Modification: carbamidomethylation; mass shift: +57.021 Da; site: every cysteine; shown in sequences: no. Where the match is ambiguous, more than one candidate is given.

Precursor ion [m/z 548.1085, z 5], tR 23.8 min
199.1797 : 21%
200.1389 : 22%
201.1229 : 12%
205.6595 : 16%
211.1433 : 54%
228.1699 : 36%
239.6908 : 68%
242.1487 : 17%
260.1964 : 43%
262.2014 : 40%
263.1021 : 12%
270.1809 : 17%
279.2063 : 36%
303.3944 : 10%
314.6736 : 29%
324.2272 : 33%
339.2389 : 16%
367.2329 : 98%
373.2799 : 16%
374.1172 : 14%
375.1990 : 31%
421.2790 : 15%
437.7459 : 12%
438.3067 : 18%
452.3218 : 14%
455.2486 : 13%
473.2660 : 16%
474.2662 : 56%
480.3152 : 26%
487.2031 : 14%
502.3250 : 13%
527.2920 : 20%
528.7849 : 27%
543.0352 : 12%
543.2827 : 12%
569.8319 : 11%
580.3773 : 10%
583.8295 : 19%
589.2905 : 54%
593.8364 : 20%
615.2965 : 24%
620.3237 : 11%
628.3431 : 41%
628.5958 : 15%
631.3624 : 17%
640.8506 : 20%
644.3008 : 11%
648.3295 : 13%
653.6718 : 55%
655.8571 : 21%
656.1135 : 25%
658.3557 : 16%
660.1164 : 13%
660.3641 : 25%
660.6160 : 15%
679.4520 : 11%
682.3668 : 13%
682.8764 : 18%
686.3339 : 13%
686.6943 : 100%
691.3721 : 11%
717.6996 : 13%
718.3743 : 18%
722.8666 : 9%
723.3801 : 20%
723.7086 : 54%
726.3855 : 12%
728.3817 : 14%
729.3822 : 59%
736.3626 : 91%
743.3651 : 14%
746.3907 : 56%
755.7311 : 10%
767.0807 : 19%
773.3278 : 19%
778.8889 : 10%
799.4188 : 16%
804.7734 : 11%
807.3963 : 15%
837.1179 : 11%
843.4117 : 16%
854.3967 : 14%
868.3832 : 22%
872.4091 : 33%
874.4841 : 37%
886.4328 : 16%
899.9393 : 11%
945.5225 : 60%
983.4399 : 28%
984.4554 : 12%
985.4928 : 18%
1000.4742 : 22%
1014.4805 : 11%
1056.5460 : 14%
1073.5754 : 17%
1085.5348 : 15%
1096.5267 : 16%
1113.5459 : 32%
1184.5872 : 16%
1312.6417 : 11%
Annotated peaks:
mz,ion
260.1964,y2 +LK
373.2799,y3 +L
502.3250,y4 +E
631.3624,y5 +E
746.3907,y6 +D
874.4841,y7 +K
437.7459,y7(2+)
945.5225,y8 +A
473.2660,y8(2+)
1073.5754,y9 +Q
593.8364,y10(2+) +L
658.3557,y11(2+) +E
653.6718,y16(3+)
686.6943,y17(3+) +V
729.3822,y18(3+) +Q
767.0807,y19(3+) +L
804.7734,y20(3+) +L
837.1179,y21(3+) +P
228.1699,b2 +VK
438.3067,b4 +PL
679.4520,b6 +LQ
728.3817,y6-18
1056.5460,y9-17
528.7849,y9-17(2+)
778.8889,y13-17(2+)
211.1433,b2-17
421.2790,b4-17
324.2272,internal PLL
339.2389,internal KPL
374.1172,internal DEE
452.3218,internal KPLL
487.2031,internal DEEL
Leading candidate: VKPLLQVTRQEEELQAKDEELLK, probability 99%
Modified residues: none; Formula: C120H206N32O40; Theoretical neutral mass: 2735.5069 Da; Error: -0.3 ppm; Backbone bonds with an ion: 16 of 22; From protein: Myosin-10 (MYH10, P35580); Position in protein: 841-863; Taxon: Homo sapiens; Measured neutral mass: 2735.506 Da; Order not shown by the fragments: V1-K2, T8-E12, L22-K23

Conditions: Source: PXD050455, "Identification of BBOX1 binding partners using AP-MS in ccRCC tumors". Sample origin: Homo sapiens. Experimental condition: material: cell-derived xenograft tumor; extract: HA-agarose immunoprecipitate, tryptic digest. Digestion: trypsin. Instrument: Q Exactive HF, HCD.